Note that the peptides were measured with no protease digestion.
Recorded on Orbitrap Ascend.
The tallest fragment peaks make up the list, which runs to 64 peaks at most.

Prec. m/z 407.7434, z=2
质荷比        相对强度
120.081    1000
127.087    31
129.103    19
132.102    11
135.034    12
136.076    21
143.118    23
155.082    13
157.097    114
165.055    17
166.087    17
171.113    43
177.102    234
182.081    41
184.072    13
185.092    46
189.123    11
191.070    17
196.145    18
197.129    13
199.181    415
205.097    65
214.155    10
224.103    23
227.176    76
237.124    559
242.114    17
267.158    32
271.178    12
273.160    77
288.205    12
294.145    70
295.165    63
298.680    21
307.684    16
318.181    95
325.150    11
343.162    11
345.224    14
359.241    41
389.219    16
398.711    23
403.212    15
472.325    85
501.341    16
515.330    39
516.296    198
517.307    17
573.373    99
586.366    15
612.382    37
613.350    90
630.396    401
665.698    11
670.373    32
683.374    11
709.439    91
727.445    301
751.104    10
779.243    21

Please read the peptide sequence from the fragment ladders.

Precursor (2+) at m/z 407.7434: neutral mass 813.472 Da.

y ladder, read from the C-terminal end, beginning with water plus a proton (19.018):
y1 132.102: +113.084 = L/I
y2 288.205: +156.103 = R
y3 359.241: +71.036 = A
y4 472.325: +113.084 = L/I
y5 573.373: +101.048 = T
y6 630.396: +57.023 = G
y7 727.445: +97.049 = P
The gap from the last y ion to the whole peptide (MH+) is 87.03, which corresponds to S

b series (read from the N-terminus; start 1.007, a proton):
b2 185.092: +184.085 = tentatively P + S, order unknown
b3 242.114: +57.022 = G
b4 343.162: +101.048 = T

matched_peptide = SPGTLARL; calculated_mass = 813.471 Da. Telling L from I takes more than these masses.

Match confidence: 95%
Fragment annotation: 132.102 [y1] | 157.097 [a2] | 185.092 [b2] | 224.103 [b3-18] | 242.114 [b3] | 271.178 [y2-17] | 288.205 [y2] | 325.150 [b4-18] | 343.162 [b4] | 359.241 [y3] | 472.325 [y4] | 573.373 [y5] | 612.382 [y6-18] | 630.396 [y6] | 709.439 [y7-18] | 727.445 [y7]